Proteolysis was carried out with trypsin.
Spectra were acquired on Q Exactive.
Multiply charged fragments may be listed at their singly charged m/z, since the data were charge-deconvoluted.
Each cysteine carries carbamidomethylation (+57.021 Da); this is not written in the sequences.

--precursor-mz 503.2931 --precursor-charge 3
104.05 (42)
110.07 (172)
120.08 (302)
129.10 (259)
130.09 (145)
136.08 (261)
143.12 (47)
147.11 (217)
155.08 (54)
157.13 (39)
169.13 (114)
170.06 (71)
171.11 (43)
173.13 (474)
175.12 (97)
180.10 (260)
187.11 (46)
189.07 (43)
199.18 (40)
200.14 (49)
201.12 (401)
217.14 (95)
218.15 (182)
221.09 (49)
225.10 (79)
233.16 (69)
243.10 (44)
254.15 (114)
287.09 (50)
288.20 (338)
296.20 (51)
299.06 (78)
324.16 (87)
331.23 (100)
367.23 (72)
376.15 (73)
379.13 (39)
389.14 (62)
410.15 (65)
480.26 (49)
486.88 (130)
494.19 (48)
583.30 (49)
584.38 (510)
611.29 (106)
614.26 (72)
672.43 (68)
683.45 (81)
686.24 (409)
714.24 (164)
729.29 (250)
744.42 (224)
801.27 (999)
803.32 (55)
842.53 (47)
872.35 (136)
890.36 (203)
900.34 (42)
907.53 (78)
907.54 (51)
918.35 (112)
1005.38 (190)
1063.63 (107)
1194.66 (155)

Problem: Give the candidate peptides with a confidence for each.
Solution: ISIMGVSHVPGVLAK
Conf.: 0.99

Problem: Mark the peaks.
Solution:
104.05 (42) Imm-M
110.07 (172) Imm-H
120.08 (302) ?
129.10 (259) y1-H2O
130.09 (145) y1-NH3
136.08 (261) ?
143.12 (47) ?
147.11 (217) y1
155.08 (54) ?
157.13 (39) ?
169.13 (114) ?
170.06 (71) ?
171.11 (43) ?
173.13 (474) a2
175.12 (97) ?
180.10 (260) ?
187.11 (46) ?
189.07 (43) ?
199.18 (40) ?
200.14 (49) y2-H2O
201.12 (401) b2
217.14 (95) ?
218.15 (182) y2
221.09 (49) ?
225.10 (79) ?
233.16 (69) ?
243.10 (44) ?
254.15 (114) internal-VPG
287.09 (50) ?
288.20 (338) ?
296.20 (51) b3-H2O
299.06 (78) ?
324.16 (87) internal-VSH
331.23 (100) y3
367.23 (72) internal-PGVL
376.15 (73) ?
379.13 (39) ?
389.14 (62) ?
410.15 (65) ?
480.26 (49) ?
486.88 (130) ?
494.19 (48) ?
583.30 (49) ?
584.38 (510) y6
611.29 (106) ?
614.26 (72) ?
672.43 (68) ?
683.45 (81) y7
686.24 (409) ?
714.24 (164) ?
729.29 (250) ?
744.42 (224) ?
801.27 (999) ?
803.32 (55) ?
842.53 (47) ?
872.35 (136) ?
890.36 (203) ?
900.34 (42) ?
907.53 (78) ?
907.54 (51) y9
918.35 (112) ?
1005.38 (190) ?
1063.63 (107) y11
1194.66 (155) y12

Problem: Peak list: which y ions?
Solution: y1, y2, y3, y6, y7, y9, y11 and y12.

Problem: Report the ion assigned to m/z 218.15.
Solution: m/z 218.15: y2, the last 2 residues (AK), charge 1+.

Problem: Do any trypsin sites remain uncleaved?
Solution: Count: 0.

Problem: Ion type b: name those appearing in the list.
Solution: b2.